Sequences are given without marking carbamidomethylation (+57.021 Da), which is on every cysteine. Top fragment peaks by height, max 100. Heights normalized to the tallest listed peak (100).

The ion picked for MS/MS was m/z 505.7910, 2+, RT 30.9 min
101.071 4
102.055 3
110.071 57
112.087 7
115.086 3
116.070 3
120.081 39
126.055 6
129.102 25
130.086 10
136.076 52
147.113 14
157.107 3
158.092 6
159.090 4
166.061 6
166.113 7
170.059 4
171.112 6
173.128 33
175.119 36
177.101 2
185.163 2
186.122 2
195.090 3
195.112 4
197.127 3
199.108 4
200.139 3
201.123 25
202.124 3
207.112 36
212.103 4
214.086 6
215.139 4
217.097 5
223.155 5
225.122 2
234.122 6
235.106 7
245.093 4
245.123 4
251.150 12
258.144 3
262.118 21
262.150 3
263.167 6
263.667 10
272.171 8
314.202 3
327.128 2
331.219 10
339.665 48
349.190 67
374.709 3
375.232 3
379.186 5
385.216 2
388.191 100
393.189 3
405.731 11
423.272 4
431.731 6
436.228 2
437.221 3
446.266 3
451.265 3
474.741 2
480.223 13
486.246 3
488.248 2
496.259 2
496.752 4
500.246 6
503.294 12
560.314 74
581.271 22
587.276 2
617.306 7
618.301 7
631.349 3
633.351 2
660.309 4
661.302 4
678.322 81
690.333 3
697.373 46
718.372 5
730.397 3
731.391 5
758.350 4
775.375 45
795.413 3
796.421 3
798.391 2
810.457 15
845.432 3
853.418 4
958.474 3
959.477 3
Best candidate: SIIHGGAISR (very strong, 99%)
Modifications: none
Molecular formula: C43H75N15O13
Error: +0.6 ppm
Bond coverage: 7 of 9
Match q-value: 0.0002
Protein match: Multiple PDZ domain protein (MPDZ, O75970)
Position in protein: 1035-1044
Annotation: y6 (560.314), y7^2+ (349.190), imm H (110.071), y7 (697.373), y1 (175.119), a2 (173.128), b2 (201.123), y8 (810.457), y5 (503.294), y8^2+ (405.731), imm R-17 (112.087), y1-17 (158.092), y2-17 (245.123), a4 (423.272), y2 (262.150), y3 (375.232), b4 (451.265), y1-18 (157.107), b2 isotope (202.124)

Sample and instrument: Organism(s): Homo sapiens. Experimental condition: strain: VCaP; material: prostate cancer cell line. Proteolysis was carried out with trypsin. Data were collected with HCD fragmentation on Q Exactive Plus.